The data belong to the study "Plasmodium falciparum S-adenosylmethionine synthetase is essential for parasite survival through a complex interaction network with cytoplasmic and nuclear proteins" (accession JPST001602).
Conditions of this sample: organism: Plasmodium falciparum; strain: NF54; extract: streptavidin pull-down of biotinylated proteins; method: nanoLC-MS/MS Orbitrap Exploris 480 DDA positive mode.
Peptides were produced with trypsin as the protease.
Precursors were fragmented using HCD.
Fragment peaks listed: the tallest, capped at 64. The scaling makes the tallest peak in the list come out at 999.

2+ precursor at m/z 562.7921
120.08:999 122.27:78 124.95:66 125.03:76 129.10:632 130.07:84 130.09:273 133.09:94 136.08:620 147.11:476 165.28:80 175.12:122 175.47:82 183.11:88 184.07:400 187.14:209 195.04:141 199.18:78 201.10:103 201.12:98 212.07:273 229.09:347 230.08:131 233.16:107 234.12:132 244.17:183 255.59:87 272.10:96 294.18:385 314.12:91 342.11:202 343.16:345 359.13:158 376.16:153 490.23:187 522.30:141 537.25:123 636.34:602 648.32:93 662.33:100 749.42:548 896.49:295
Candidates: {"NNFLNDLFK": 0.99}
Mods: none; Elemental formula: C52H77N13O15; Monoisotopic mass: 1123.5662 Da; Error: +3.1 ppm; Cleavages seen: 6 of 8; Measured neutral mass: 1123.570 Da; Residues whose order the peaks leave open: D6-L7
Matched peaks: 147.11 -> y1, 294.18 -> y2, 522.30 -> y4, 636.34 -> y5, 749.42 -> y6, 896.49 -> y7, 229.09 -> b2, 376.16 -> b3, 129.10 -> y1-18, 130.09 -> y1-17, 212.07 -> b2-17, 359.13 -> b3-17, 201.10 -> a2, 230.08 -> int(ND), 343.16 -> int(LND), 490.23 -> int(FLND), 120.08 -> imm. F